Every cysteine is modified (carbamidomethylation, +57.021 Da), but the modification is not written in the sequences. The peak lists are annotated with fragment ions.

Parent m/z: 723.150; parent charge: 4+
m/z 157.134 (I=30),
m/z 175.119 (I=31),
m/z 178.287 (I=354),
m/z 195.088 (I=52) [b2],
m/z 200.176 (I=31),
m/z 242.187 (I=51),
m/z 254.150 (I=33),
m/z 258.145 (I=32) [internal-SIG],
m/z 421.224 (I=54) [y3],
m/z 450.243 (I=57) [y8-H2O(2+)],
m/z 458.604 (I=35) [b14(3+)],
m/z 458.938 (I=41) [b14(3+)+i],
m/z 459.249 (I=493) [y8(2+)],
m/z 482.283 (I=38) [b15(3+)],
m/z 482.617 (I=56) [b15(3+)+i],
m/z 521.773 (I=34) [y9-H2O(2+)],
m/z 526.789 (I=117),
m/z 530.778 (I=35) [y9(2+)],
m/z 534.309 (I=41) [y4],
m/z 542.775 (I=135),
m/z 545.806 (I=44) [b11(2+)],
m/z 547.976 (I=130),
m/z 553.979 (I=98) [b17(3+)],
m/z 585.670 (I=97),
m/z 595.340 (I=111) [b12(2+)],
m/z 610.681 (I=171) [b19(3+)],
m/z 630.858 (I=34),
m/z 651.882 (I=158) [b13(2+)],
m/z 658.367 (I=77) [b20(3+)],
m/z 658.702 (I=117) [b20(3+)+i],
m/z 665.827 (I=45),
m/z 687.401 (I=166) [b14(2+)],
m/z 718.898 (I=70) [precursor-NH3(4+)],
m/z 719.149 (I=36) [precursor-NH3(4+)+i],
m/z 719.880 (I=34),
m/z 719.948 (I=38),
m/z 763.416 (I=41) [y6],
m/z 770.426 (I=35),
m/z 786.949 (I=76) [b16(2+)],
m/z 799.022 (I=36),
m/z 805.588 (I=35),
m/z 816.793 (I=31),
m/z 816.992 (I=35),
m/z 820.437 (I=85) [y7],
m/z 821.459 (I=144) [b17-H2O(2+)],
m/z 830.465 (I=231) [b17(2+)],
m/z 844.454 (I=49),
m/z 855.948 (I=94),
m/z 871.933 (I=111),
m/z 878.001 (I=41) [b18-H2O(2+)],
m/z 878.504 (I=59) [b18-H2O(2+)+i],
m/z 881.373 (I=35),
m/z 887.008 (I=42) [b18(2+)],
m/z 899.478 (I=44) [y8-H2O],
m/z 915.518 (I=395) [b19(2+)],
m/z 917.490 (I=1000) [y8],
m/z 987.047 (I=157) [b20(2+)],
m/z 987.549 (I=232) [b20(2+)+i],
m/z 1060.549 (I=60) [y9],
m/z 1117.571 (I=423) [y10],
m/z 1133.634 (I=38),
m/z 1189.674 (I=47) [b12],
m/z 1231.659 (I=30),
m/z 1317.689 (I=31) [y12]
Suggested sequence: GHIINKGEAIGVIAAQSIGE[+14.0157]PGTQLTMR[+14.0157] (confidence 0.90)
Modified residues: methylation on E20 and methylation on R28 | Elemental formula: C125H213N37O39S | Explained intensity: 75% | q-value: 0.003 | Order not fixed by the main ion series: G1-H2, I3-G11, T23-Q24, T26-R28

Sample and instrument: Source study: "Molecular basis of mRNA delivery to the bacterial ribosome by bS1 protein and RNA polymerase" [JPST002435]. Sample: Escherichia coli. Experimental condition: fraction: peptide SEC fraction 6. enzyme=trypsin. Spectra from Orbitrap Fusion Lumos, fragmentation method HCD.